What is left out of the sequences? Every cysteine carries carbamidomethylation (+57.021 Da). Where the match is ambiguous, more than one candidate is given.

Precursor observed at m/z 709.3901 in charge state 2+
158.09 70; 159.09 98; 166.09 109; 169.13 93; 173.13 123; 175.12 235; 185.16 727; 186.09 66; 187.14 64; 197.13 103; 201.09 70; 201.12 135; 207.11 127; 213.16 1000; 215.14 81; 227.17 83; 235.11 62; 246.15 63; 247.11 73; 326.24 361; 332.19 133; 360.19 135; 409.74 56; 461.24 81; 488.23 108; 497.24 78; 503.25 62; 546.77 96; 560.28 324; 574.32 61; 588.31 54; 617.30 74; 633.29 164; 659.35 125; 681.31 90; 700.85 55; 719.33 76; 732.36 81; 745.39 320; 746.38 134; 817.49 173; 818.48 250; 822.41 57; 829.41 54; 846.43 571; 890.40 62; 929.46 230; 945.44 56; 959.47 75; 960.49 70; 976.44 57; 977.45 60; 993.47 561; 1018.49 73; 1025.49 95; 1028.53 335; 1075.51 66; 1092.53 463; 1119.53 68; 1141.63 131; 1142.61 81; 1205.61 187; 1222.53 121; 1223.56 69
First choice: VLIVM(ox)TGNLENAK (confidence 0.99)
Modified residues: oxidation on M5
Molecular formula: C61H108N16O20S
Precursor mass error: +0.7 ppm
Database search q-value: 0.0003
Neutral mass: 1416.766 Da
Stretches of unproven order: V1-L2, G7-N8, N11-K13
Annotation:
332.19 → y3
461.24 → y4
574.32 → y5
745.39 → y7
846.43 → y8
993.47 → y9
497.24 → y9 2+
1092.53 → y10
546.77 → y10 2+
1205.61 → y11
213.16 → b2
326.24 → b3
201.12 → y2-NH3
929.46 → y9-CH4SO
976.44 → y9-NH3
488.23 → y9-H2O 2+
1028.53 → y10-CH4SO
1075.51 → y10-NH3
1141.63 → y11-CH4SO
185.16 → a2
158.09 → internal NA-CO
186.09 → internal NA
227.17 → internal LI
247.11 → internal VM(ox)
360.19 → internal IVM(ox)
977.45 → y9-NH3 iso1

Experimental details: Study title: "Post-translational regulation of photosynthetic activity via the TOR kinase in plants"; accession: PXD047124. Sample source (organism): Nicotiana benthamiana. Experimental condition: material: leaf; treatment: biotin labelling; time: 2 h; extract: streptavidin enrichment of biotinylated proteins. The digestion used trypsin. Run on Q Exactive, fragmented with HCD.